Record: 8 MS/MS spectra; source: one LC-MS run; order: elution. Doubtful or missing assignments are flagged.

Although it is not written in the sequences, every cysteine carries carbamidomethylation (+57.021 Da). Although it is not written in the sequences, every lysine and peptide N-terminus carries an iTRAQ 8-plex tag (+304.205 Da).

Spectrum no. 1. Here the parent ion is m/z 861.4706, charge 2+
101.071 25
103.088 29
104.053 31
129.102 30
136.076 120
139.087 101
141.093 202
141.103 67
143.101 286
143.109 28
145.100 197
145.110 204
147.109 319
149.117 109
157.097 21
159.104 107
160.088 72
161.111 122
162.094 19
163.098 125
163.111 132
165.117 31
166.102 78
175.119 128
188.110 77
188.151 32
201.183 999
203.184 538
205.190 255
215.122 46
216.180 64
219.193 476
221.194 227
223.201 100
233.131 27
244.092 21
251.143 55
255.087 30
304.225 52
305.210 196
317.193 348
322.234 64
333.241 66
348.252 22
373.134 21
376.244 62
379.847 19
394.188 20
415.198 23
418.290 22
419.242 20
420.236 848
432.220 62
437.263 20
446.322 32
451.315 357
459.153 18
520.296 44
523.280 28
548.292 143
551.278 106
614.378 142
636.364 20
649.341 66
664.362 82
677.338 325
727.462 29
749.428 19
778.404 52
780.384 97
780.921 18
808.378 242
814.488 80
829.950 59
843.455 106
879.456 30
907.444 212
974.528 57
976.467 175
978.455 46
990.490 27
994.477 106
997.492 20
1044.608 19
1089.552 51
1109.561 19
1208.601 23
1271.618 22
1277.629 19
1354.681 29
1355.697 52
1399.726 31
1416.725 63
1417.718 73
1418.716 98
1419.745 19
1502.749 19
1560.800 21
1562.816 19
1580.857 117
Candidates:
* DQEMVSIYK via the M+1 peak - 99%
Organism: Microcystis aeruginosa
Residues whose order the peaks leave open: none
Marked peaks: b1 (420.236), y1 (451.315), b3 (677.338), b4 (808.378), b5 (907.444), cleaved tag (305.210), b6-H2O (976.467), b2 (548.292), y2 (614.378), imm Y (136.076), b6 (994.477), a4 (780.384), y4 (814.488), a3 (649.341), b7-H2O (1089.552), a2 (520.296), imm M (104.053), a5 (879.456), y3 (727.462), imm Q (101.071), y6 (1044.608)

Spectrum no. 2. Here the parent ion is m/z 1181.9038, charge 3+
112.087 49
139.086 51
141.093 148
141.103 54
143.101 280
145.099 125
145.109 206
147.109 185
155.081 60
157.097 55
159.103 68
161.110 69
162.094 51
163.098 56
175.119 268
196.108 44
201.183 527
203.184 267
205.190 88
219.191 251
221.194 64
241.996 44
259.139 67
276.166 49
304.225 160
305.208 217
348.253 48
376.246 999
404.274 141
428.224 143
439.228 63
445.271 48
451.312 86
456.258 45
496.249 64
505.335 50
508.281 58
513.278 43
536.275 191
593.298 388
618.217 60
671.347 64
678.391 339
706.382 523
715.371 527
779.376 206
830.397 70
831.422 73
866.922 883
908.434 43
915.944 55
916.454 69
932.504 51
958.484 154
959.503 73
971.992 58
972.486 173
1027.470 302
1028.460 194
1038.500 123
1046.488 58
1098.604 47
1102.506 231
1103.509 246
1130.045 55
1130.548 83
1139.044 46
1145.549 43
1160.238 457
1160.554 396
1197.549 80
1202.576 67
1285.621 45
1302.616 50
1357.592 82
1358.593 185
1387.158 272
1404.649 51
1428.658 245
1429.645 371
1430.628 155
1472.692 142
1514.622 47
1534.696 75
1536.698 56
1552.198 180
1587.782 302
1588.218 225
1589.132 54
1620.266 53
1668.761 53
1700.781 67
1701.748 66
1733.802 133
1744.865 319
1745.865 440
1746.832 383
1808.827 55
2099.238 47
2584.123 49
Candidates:
* ACGLPGVRPGTSCDPIMTTVGSQDTTGPM(ox)TR via the M+3 peak - 85%
Organism: Microcystis aeruginosa
Residues whose order the peaks leave open: P5-D14, P15-I16, M17-D24, T25-M29
Marked peaks: b1 (376.246), b14++ (866.922), y7-CH4SO (715.371), b4 (706.382), b3 (593.298), a4 (678.391), y1 (175.119), y11-CH4SO isotope (1103.509), y11-CH4SO (1102.506), y7 (779.376), b2 (536.275), b16++ isotope (972.486), b19-NH3++ isotope (1130.548), y8-CH4SO (830.397), y2-NH3 (259.139), int. PGTSCD (618.217), a2 (508.281), b16++ (971.992), y17 (1808.827), b19-NH3++ (1130.045), y13-CH4SO (1302.616), imm R-NH3 (112.087), y2 (276.166), a1 (348.253), b8-NH3 (1098.604), y4-CH4SO (456.258), y5-CH4SO (513.278)

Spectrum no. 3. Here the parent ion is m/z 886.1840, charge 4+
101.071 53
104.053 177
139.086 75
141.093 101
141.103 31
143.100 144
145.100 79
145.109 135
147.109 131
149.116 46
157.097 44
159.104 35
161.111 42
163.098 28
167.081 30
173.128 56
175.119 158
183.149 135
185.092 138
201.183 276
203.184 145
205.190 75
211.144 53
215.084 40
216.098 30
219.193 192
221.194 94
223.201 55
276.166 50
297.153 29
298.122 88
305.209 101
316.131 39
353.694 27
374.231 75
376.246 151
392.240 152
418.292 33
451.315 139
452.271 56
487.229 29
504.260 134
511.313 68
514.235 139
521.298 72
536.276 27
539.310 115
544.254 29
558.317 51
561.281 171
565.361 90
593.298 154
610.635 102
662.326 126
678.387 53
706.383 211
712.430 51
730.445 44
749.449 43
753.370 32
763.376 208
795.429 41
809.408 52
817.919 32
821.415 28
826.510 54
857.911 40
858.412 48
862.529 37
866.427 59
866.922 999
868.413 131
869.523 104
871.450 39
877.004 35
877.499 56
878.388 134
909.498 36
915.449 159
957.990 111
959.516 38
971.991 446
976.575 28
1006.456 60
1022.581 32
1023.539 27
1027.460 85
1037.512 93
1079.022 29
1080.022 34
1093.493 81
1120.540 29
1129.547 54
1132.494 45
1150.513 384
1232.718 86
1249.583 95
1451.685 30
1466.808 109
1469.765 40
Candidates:
* ACGLPGVRPGTSCDPIM(ox)TTVGSQDTTGPMTR via the M+1 peak - 90%
Organism: Microcystis aeruginosa
Residues whose order the peaks leave open: P5-R8, P9-C13, Q23-D24, P28-M29
Marked peaks: b14++ (866.922), b16++ (971.991), y11 (1150.513), b4 (706.383), y7 (763.376), imm M (104.053), y5 (561.281), b15++ (915.449), y1 (175.119), b3 (593.298), b1 (376.246), int. LP-CO (183.149), y4 (504.260), y6 (662.326), cleaved tag (305.209), y12 (1249.583), y10 (1093.493), y9 (1006.456), int. LP (211.144), a4 (678.387), imm Q (101.071), b13++ (809.408), b8++ (558.317), y2 (276.166), b14-NH3++ (858.412), y11-H2O (1132.494), int. GV (157.097), b14-H2O++ (857.911), int. SQ (216.098), y14 (1451.685), y4-NH3 (487.229), y5-NH3 (544.254), b2 (536.276)

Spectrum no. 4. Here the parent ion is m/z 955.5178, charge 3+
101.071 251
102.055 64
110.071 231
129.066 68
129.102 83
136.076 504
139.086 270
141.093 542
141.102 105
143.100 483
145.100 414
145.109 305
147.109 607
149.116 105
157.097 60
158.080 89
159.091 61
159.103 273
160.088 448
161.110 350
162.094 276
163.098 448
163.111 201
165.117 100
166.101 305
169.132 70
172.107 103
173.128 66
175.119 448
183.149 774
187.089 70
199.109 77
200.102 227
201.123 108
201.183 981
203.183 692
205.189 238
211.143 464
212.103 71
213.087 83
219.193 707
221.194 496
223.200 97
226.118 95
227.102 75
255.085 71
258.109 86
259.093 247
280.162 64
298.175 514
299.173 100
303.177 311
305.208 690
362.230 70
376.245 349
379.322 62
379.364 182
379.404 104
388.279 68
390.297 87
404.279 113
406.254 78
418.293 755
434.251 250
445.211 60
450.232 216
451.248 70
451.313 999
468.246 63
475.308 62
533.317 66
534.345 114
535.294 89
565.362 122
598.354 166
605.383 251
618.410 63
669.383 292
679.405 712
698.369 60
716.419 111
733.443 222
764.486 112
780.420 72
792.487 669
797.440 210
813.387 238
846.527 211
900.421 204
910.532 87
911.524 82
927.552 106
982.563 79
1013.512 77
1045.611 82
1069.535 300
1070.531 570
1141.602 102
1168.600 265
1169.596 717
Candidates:
* ETYN(deam)SLGVPISSTVQAIQAM(ox)K via the M+2 peak - 85%
Organism: Microcystis aeruginosa
Residues whose order the peaks leave open: P9-A16
Marked peaks: y1 (451.313), b8 (1169.596), b7 (1070.531), imm Y (136.076), y3 (669.383), imm Q (101.071), b1 (434.251), b4 (813.387), y4-CH4SO (733.443), y5-CH4SO (846.527), y4 (797.440), b5 (900.421), y2 (598.354), a8 (1141.602), b2 (535.294), y5 (910.532), a1 (406.254), b6 (1013.512), y4-NH3 (780.420), imm E (102.055), b3 (698.369)

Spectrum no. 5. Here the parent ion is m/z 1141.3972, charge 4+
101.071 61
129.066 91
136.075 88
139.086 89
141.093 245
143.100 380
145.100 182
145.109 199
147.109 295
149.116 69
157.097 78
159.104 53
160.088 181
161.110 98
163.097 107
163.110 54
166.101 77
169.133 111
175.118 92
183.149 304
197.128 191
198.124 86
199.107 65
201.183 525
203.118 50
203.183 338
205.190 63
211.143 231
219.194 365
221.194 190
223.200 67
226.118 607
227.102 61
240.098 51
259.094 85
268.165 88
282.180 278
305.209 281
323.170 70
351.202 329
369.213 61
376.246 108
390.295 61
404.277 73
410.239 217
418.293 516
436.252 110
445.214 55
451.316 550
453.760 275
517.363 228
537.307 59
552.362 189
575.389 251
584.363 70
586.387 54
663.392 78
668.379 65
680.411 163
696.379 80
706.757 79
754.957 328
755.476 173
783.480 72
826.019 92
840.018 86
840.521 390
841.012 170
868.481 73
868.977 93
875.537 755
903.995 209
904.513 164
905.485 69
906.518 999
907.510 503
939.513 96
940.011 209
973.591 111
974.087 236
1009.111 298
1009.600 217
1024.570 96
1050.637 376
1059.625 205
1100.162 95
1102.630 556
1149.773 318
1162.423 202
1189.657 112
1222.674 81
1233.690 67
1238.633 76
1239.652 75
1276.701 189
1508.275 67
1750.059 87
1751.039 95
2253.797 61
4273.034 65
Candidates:
* IVSIKPFN(deam)GIAPVATVSSASTPQPIAQSSPVPEQTK via the M+2 peak - 90%
Organism: Microcystis aeruginosa
Residues whose order the peaks leave open: S3-K5, P6-N8, P12-V13, V16-P22, Q23-Q27, P30-V31, P32-E33
Marked peaks: y5 (906.518), b11++ (875.537), int. PQ (226.118), y7 (1102.630), y1 (451.316), b1 (418.293), y14++ (907.510), b10++ isotope (840.521), b15-H2O++ (1050.637), b8++ (754.957), b5 (1149.773), int. PI-CO (183.149), b14++ (1009.111), cleaved tag (305.209), int. IAP (282.180), y5++ (453.760), b5++ (575.389), b13++ isotope (974.087), int. PI (211.143), b2 (517.363), int. QPIA (410.239), b15++ (1059.625), int. PV (197.128), y9 (1276.701), y2 (552.362), y3 (680.411), y8 (1189.657), b13++ (973.591), int. PV-CO (169.133), int. PQPI (436.252), b16-H2O++ (1100.162), int. APV (268.165), b11 (1750.059), b10++ (840.018), int. PQ-CO (198.124), y3-NH3 (663.392), b9++ (783.480), int. PQP (323.170), int. TP (199.107), imm Q (101.071), a1 (390.295), int. PE (227.102), int. PVAT (369.213), b3-H2O (586.387)

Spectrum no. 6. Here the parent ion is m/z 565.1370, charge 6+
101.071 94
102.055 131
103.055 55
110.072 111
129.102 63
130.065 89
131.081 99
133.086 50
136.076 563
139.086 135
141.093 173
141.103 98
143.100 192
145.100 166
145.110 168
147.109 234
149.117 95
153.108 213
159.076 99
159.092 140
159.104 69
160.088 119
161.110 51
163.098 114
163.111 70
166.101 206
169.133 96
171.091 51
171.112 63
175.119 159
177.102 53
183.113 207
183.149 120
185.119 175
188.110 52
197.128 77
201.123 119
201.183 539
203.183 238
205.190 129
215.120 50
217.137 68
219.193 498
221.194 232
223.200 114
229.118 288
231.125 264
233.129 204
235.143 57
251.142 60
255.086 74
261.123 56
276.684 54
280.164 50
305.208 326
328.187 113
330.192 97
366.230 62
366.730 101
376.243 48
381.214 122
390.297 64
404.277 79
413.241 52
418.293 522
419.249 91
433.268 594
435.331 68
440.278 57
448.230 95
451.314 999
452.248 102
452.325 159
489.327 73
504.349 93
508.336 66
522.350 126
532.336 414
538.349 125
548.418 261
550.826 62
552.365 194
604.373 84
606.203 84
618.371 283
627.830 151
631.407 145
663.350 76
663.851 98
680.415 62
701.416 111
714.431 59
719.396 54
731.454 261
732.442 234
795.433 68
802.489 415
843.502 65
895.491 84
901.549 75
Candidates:
* QVVTPYN(deam)DDPFIGHLATPISASGFTK via the M+1 peak - 45%
* QVVTPYNDDPFIGHLATPISASGFTK via the M+2 peak - 20%
The 1 Da shift has two readings: isotope or deamidation.
Marked peaks under the best match: y1 (451.314), b1 (433.268), imm Y (136.076), b2 (532.336), cleaved tag (305.208), b4 (732.442), y2 (552.365), b3 (631.407), imm H (110.072), imm Q (101.071), a2 (504.349), int. PYN(deam)DD (606.203), y5 (843.502), b4-H2O (714.431), y2++ (276.684), y5-H2O++ (413.241)

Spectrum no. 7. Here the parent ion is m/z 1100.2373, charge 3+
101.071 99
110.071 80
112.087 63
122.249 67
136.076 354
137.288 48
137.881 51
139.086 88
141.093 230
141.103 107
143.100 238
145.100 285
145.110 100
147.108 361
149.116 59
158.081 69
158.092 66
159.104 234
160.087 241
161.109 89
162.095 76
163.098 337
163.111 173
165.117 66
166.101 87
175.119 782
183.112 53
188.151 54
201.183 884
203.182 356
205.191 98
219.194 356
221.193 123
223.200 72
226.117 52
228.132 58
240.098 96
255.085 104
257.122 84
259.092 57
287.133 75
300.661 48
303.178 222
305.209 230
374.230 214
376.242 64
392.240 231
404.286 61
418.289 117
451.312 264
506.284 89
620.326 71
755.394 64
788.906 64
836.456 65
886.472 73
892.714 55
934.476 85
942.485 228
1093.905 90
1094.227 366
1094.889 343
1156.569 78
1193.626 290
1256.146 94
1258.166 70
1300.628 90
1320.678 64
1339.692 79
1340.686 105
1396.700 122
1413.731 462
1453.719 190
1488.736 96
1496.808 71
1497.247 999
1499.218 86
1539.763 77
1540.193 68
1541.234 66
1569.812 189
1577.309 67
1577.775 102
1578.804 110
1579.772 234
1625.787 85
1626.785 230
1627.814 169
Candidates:
* SNNYETLYILRPDLGEEVVQQQVER via the M+2 peak - 80%
Marked peaks: b23++ (1497.247), y1 (175.119), y12 (1413.731), imm Y (136.076), b1 (392.240), cleaved tag (305.209), y14 isotope (1626.785), b13++ (942.485), y12-NH3 (1396.700), imm Q (101.071), b23-NH3++ (1488.736), precursor-NH3+++ (1093.905), y11 (1300.628), b2 (506.284), y14 (1625.787), b17++ (1156.569), y2-NH3 (287.133), y7 (886.472), b3 (620.326), y1-NH3 (158.092), b11++ (836.456), imm R-NH3 (112.087)

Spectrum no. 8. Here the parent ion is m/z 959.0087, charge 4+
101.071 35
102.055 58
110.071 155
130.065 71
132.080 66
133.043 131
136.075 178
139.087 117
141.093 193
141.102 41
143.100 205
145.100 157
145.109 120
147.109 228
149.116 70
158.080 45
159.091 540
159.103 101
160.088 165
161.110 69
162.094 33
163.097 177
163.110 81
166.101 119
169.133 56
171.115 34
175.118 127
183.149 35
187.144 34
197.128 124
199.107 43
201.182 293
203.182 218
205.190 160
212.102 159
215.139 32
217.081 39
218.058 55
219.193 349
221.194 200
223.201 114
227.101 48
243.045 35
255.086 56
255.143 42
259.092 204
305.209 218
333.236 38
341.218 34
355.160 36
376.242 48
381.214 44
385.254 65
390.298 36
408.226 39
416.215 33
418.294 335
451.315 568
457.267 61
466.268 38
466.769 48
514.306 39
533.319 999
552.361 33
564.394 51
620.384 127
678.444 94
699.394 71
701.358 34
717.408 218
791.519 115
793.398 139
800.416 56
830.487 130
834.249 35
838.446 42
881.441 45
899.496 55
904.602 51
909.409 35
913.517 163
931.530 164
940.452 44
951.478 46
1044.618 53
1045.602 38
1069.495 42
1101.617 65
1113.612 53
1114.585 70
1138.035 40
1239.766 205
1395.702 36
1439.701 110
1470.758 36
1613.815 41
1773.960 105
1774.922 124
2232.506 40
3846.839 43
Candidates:
* LDPSLTLGCGTWGGNSISENVEPTHLLNIK via the M+2 peak - 95%
Organism: Microcystis aeruginosa
Residues whose order the peaks leave open: P3-S4, C9-G10, T11-W12, G13-I17, S18-E22, P23-H25
Marked peaks: b2 (533.319), y1 (451.315), imm W (159.091), b1 (418.294), cleaved tag (305.209), b4 (717.408), y8 (1239.766), b6 (931.530), b6-H2O (913.517), imm H (110.071), imm C(cam) (133.043), b5 (830.487), y8++ (620.384), y4 (791.519), y3 (678.444), b4-H2O (699.394), b8 (1101.617), imm E (102.055), y13++ (899.496), b7 (1044.618), y18++ (1113.612), y5 (904.602), y2 (564.394), y20+++ (838.446), a1 (390.298), int. LLN (341.218)

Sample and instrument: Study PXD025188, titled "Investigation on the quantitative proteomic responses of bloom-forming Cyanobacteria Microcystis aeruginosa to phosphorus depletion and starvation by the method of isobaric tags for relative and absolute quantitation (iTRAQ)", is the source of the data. In terms of species, the sample is from Microcystis aeruginosa. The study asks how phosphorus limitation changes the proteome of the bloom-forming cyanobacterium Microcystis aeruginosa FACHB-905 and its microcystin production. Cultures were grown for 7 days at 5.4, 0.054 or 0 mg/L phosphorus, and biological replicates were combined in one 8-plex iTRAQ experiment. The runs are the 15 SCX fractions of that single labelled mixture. Sample conditions: strain: FACHB-905; material: cells; medium: BG-11 with varied phosphorus; time: 7 days; mixed conditions: phosphorus 5.4 mg/L (2 replicates), 0.054 mg/L (3 replicates), 0 mg/L (3 replicates); fraction: SCX fraction 7. Enzymatic digestion was performed using trypsin. Precursors were fragmented using HCD; instrument: Q Exactive HF.